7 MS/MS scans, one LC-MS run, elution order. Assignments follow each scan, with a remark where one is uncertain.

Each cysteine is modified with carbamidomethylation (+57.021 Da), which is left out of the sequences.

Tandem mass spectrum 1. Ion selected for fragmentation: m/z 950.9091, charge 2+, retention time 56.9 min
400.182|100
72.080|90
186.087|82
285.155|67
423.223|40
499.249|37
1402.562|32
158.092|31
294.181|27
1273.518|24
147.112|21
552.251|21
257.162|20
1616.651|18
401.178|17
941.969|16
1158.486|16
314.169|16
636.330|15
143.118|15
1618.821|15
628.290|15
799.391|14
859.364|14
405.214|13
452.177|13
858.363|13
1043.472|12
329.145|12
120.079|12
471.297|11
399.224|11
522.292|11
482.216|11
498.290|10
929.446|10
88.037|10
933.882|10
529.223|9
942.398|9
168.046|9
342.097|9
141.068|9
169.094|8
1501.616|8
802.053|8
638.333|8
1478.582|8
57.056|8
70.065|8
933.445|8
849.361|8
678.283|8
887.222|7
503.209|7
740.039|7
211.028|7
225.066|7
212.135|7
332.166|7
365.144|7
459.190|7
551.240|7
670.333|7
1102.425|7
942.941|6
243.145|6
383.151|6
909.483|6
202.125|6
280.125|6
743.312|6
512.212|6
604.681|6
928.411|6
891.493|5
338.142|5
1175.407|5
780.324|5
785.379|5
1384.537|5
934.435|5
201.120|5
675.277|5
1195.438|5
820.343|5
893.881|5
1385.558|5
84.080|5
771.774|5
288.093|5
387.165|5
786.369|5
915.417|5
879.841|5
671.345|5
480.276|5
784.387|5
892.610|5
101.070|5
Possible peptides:
1. NAVDVEDDDEYNVEFK (high)
Modified residues: none
Chemical formula: C81H117N19O34
Backbone bonds with an ion: 14 of 15
Species: Haloferax mediterranei
Neutral mass: 1899.804 Da
Peptide ends: one end was not made by the enzyme
Peaks accounted for: 400.182 b4, 72.080 V immonium, 186.087 b2, 285.155 b3, 423.223 y3, 499.249 b5, 1402.562 y11, 158.092 a2, 294.181 y2, 1273.518 y10, 147.112 y1, 257.162 a3, 1616.651 y13, 1158.486 y9, 314.169 internal VDV, 636.330 y5, 628.290 b6, 799.391 y6, 405.214 y3-H2O, 1043.472 y8, 120.079 F immonium, 522.292 y4, 482.216 b5-NH3, 942.398 parent-NH3²⁺, 1501.616 y12, 1478.582 b13, 849.361 y14-H2O²⁺, 1102.425 b10, 383.151 b4-NH3, 743.312 b7, 1384.537 y11-H2O, 893.881 y15²⁺, 1385.558 y11-NH3, 84.080 K-NH3 immonium

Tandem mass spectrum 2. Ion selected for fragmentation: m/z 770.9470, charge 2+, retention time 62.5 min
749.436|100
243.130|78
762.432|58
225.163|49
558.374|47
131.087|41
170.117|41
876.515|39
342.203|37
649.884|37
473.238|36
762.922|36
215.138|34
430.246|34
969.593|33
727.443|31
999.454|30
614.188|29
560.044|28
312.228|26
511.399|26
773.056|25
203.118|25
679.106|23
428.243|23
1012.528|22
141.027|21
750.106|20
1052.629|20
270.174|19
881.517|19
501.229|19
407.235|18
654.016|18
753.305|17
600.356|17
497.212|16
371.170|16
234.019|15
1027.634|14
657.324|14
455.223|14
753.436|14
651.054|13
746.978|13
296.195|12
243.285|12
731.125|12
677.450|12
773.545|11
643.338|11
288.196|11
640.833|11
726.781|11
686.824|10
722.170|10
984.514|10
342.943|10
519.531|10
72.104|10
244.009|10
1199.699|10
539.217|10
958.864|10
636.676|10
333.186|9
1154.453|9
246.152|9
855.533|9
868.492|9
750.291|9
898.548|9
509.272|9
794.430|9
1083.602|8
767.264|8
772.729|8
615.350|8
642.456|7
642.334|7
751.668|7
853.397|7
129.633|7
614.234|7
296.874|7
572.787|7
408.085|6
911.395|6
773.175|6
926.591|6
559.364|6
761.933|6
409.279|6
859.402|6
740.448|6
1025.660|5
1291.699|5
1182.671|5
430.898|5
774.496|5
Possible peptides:
1. ELVMVAKPDVK[Carbamyl]LR (medium)
Neutral mass: 1539.879 Da
Peaks accounted for: 243.130 b2, 762.432 parent-NH3²⁺, 558.374 y4, 342.203 b3, 649.884 y11²⁺, 473.238 b4, 215.138 a2, 430.246 internal MVAK, 969.593 y8, 881.517 y7-NH3, 600.356 y10²⁺, 753.436 b7-H2O, 643.338 b6, 1199.699 y10, 868.492 b8, 898.548 y7, 615.350 a6, 761.933 parent-H2O²⁺, 1182.671 y10-NH3

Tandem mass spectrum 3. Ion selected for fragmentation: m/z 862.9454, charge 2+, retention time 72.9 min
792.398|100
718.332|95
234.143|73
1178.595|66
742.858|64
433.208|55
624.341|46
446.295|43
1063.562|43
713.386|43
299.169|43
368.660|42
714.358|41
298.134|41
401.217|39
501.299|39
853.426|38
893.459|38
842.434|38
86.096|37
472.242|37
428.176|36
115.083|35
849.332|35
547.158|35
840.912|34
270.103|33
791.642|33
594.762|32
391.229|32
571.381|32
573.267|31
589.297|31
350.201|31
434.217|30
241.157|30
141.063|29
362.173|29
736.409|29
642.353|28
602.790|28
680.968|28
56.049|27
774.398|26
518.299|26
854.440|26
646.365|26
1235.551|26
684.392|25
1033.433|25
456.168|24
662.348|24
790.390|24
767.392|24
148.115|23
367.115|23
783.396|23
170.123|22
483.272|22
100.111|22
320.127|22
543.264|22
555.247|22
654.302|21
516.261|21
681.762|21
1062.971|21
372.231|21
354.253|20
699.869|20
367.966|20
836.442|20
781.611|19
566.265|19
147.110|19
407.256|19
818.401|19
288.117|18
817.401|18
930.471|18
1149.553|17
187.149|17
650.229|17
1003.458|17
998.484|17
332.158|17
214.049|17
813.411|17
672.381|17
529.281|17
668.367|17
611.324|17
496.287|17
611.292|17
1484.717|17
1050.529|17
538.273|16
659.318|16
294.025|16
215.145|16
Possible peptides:
1. LTM[Oxidation]AIDGLGTFSPGTVK via the M+1 peak (fairly high)
Modified residues: oxidation on M3
Chemical formula: C76H126N18O25S
Backbone bonds with an ion: 9 of 16
Species: Haloferax mediterranei
Neutral mass: 1723.876 Da (M+1 peak)
Peaks accounted for: 718.332 b7, 1178.595 y12, 433.208 b4, 1063.562 y11, 501.299 y5, 853.426 parent-H2O²⁺, 893.459 y9, 86.096 L/I immonium, 362.173 b3, 836.442 y8, 147.110 y1, 813.411 b8-H2O

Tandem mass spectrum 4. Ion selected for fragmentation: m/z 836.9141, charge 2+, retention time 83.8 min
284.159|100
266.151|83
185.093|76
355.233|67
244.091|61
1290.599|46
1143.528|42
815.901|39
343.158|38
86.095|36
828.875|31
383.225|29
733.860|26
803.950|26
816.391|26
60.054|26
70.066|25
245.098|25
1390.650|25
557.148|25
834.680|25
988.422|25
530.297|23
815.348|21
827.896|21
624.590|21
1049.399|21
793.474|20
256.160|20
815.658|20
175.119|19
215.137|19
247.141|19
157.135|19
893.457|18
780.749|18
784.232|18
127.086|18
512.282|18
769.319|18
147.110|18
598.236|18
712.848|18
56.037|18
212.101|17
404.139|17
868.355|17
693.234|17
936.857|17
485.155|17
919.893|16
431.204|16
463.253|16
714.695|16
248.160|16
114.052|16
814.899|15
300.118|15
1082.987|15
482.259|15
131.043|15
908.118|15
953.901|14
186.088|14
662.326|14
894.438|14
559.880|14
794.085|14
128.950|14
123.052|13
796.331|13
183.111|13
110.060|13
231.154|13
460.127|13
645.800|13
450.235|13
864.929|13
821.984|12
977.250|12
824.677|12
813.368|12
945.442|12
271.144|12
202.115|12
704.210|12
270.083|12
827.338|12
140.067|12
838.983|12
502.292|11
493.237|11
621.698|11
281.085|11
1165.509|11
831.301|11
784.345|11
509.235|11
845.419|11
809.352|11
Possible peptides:
1. PSVVFGDGGEFVSFTK (high)
Modified residues: none
Chemical formula: C78H113N17O24
Backbone bonds with an ion: 9 of 15
Species: Haloferax mediterranei
Neutral mass: 1671.814 Da
Peaks accounted for: 284.159 b3, 266.151 b3-H2O, 185.093 b2, 355.233 a4, 244.091 internal GGE, 1290.599 y12, 1143.528 y11, 383.225 b4, 816.391 b9, 70.066 P immonium, 530.297 b5, 827.896 parent-H2O²⁺, 512.282 b5-H2O, 147.110 y1, 248.160 y2, 482.259 y4, 645.800 y12²⁺, 945.442 b10

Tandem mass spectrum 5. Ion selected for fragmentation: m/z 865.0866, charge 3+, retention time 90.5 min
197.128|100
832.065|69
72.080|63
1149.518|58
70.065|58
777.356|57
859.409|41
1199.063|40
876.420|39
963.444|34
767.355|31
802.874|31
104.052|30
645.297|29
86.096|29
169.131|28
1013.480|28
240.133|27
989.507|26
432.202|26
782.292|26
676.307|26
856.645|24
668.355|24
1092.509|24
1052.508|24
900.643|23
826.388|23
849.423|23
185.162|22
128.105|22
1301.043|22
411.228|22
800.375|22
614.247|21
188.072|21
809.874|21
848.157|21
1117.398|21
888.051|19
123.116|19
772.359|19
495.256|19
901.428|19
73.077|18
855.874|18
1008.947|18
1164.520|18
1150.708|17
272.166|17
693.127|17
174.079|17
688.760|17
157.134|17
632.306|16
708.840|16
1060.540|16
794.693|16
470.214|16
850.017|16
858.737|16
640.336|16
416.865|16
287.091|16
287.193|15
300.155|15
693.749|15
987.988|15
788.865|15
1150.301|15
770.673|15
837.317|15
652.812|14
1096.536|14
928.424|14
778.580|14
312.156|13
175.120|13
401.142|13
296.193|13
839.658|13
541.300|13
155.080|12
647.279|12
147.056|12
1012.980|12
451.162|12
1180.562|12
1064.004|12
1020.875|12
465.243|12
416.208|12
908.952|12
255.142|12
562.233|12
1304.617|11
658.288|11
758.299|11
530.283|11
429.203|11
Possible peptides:
1. VPVDGTVAEGTAAVDEALVTGESMPR and a sodium ion in place of a proton (+21.982 Da), position not fixed by the fragments (low)
Neutral mass: 2592.238 Da
Peaks accounted for: 197.128 b2, 832.065 y25³⁺, 72.080 V immonium, 1149.518 y23²⁺, 70.065 P immonium, 777.356 y7, 859.409 parent-NH3³⁺, 1199.063 y24²⁺, 876.420 y8, 963.444 y19²⁺, 104.052 M immonium, 86.096 L/I immonium, 169.131 a2, 1013.480 y20²⁺ iso1, 989.507 y9, 676.307 y6, 668.355 b7, 411.228 b4, 495.256 y9²⁺, 1060.540 y10, 652.812 y12²⁺, 312.156 internal PVD, 175.120 y1, 296.193 b3, 1012.980 y20²⁺, 255.142 y2-NH3, 1304.617 y12, 658.288 y6-H2O

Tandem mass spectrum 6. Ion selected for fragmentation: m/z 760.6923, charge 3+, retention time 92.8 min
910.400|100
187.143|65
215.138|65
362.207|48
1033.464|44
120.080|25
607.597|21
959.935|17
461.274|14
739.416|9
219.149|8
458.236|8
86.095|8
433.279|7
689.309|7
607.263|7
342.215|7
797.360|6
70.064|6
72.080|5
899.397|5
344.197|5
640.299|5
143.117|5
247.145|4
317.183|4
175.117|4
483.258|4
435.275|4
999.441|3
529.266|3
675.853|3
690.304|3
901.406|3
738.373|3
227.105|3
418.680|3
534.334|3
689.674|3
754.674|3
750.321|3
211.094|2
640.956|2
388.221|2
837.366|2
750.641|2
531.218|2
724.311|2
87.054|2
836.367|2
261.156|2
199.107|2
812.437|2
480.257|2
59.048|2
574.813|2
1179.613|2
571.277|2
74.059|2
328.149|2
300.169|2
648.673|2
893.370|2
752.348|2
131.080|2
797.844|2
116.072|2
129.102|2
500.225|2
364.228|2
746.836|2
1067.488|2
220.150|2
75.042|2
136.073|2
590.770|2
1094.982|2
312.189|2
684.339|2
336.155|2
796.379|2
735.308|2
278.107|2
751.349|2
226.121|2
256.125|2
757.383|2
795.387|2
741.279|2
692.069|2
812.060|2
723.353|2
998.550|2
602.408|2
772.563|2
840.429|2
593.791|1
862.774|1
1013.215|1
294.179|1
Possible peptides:
1. TLFVPETVGTVDYFCAPGER with a sodium ion in place of a proton (+21.982 Da) (unlocalised) (fairly high)
Neutral mass: 2279.055 Da
Peaks accounted for: 910.400 y16²⁺, 187.143 a2, 215.138 b2, 362.207 b3, 1033.464 y18²⁺, 120.080 F immonium, 959.935 y17²⁺, 461.274 b4, 219.149 internal FV-CO, 458.236 y4, 86.095 L/I immonium, 433.279 a4, 689.309 y6, 797.360 y14²⁺, 70.064 P immonium, 72.080 V immonium, 344.197 b3-H2O, 247.145 internal FV, 175.117 y1, 999.441 y8, 529.266 y5, 901.406 y16-H2O²⁺, 227.105 internal PE, 754.674 parent-H2O³⁺, 837.366 y7 iso1, 836.367 y7, 199.107 internal PE-CO, 74.059 a1, 328.149 internal PET, 500.225 y8²⁺, 746.836 y13²⁺, 220.150 internal FV-CO iso1, 136.073 Y immonium, 336.155 y6-H2O²⁺, 226.121 internal APG

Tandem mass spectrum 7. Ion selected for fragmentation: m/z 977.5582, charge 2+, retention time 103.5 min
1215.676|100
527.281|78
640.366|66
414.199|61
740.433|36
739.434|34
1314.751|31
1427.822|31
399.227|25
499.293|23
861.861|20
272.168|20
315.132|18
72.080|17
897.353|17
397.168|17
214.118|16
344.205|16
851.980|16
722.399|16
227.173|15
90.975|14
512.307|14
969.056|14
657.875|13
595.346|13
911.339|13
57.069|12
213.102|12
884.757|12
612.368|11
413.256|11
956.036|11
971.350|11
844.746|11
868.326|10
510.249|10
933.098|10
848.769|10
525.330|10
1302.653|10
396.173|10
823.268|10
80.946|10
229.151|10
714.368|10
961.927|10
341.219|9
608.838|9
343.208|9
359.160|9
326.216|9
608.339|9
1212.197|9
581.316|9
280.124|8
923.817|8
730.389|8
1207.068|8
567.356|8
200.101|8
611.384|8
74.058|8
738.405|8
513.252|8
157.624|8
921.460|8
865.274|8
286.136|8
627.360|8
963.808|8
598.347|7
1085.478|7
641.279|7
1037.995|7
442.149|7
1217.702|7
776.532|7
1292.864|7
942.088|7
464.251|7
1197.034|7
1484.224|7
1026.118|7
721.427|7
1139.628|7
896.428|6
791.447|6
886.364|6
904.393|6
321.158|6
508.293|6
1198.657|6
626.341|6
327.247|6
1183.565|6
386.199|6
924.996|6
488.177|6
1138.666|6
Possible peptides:
1. QADVIIVPGTIVSK[Carbamyl]FAPR (very low)
Neutral mass: 1953.102 Da
Peaks accounted for: 1215.676 y11, 527.281 b5, 640.366 b6, 414.199 b4, 739.434 b7, 1314.751 y12, 1427.822 y13, 272.168 y2, 315.132 b3, 72.080 V immonium, 397.168 b4-NH3, 722.399 b7-NH3, 227.173 internal II, 969.056 parent-NH3²⁺, 657.875 y12²⁺, 612.368 a6, 510.249 b5-NH3, 608.838 y11²⁺ iso1, 343.208 y3, 608.339 y11²⁺, 730.389 y6-H2O, 200.101 b2, 286.136 internal ADV, 721.427 b7-H2O, 1198.657 y11-NH3

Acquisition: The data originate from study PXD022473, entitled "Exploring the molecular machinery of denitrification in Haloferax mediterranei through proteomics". The sample was prepared from Haloferax mediterranei ATCC 33500. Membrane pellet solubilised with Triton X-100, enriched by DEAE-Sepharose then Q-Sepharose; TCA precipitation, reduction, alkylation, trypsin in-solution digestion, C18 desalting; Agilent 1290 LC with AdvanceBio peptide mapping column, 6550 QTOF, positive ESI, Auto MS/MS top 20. Conditions of this sample: strain: R-4 (ATCC 33500); material: membrane fraction (detergent micelles); genotype: wild type; treatment: anaerobic with 50 mM nitrate (denitrifying); time: 6 days anaerobic incubation; medium: 20% salt water with 0.5% yeast extract; extract: Triton X-100 solubilised membrane proteins; method: reversed-phase peptide LC, positive ESI QTOF, Auto MS/MS. The digest was prepared with trypsin. Acquired with CID fragmentation.